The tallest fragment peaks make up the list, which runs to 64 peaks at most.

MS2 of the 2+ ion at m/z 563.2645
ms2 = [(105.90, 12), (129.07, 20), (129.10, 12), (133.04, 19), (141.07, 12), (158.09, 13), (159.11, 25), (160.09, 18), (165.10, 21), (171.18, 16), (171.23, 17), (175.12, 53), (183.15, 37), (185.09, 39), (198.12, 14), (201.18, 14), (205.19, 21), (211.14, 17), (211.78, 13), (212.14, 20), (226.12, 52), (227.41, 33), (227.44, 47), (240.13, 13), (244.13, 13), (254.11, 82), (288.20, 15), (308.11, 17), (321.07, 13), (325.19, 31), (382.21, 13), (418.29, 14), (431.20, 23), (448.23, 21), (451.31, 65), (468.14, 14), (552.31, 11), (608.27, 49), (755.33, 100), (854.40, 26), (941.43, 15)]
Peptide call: (ac)-AASVFC(cam)C(cam)LR
Assignment confidence: 0.99
Modifications: acetylation on the N-terminus, carbamidomethylation on C6 and carbamidomethylation on C7; Calculated monoisotopic mass: 1124.5107 Da; Error: +3.3 ppm; Intensity explained: 47%; Cleavages seen: 7 of 8; Order not shown by the fragments: A1-A2
Annotation:
Imm-C(cam): 133.04
y1-17: 158.09
y1: 175.12
b2: 185.09
a3: 244.13
b3-18: 254.11
y2: 288.20
int(FC(cam)): 308.11
int(C(cam)C(cam)): 321.07
y3-17: 431.20
y3: 448.23
int(FC(cam)C(cam)): 468.14
y4: 608.27
y5: 755.33
y6: 854.40
y7: 941.43

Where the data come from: The material is from Capra hircus. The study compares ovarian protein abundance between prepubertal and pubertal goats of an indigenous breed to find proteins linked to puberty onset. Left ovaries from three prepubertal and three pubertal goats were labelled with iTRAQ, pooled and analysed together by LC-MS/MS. The sample: strain: Anhui white goat; material: ovary; itraq mix: prepubertal and pubertal ovaries. Cleaved with trypsin. Acquisition instrument: Q Exactive HF.